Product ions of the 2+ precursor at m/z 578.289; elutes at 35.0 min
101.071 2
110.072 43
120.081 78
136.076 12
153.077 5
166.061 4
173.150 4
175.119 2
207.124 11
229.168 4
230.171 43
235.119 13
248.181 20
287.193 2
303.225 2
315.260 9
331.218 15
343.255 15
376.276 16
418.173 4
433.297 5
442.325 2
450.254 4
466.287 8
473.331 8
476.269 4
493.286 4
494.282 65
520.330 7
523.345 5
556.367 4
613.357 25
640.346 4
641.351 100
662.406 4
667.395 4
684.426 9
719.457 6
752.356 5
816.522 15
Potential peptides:
1. (tmt)-TYFPHFD - low
Measured neutral mass: 1154.563 Da
Identified fragments:
101.071 2 none
110.072 43 Imm-H
120.081 78 Imm-F
136.076 12 Imm-Y
153.077 5 none
166.061 4 none
173.150 4 none
175.119 2 none
207.124 11 int PH-CO
229.168 4 none
230.171 43 intact tag
235.119 13 int PH
248.181 20 none
287.193 2 none
303.225 2 a1
315.260 9 none
331.218 15 b1
343.255 15 none
376.276 16 none
418.173 4 y3
433.297 5 none
442.325 2 none
450.254 4 none
466.287 8 a2
473.331 8 none
476.269 4 b2-H2O
493.286 4 none
494.282 65 b2
520.330 7 none
523.345 5 none
556.367 4 none
613.357 25 a3
640.346 4 none
641.351 100 b3
662.406 4 none
667.395 4 none
684.426 9 none
719.457 6 none
752.356 5 none
816.522 15 none

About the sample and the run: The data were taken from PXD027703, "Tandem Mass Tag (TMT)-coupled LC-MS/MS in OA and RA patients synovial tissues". The biological source of the sample is Homo sapiens. Sample details: run type: fraction series; material: synovial tissue; mixed groups: rheumatoid arthritis pools and osteoarthritis pools; extract: high pH reversed-phase peptide fraction. Protein cleavage by trypsin. Spectra were recorded on Q Exactive using HCD fragmentation.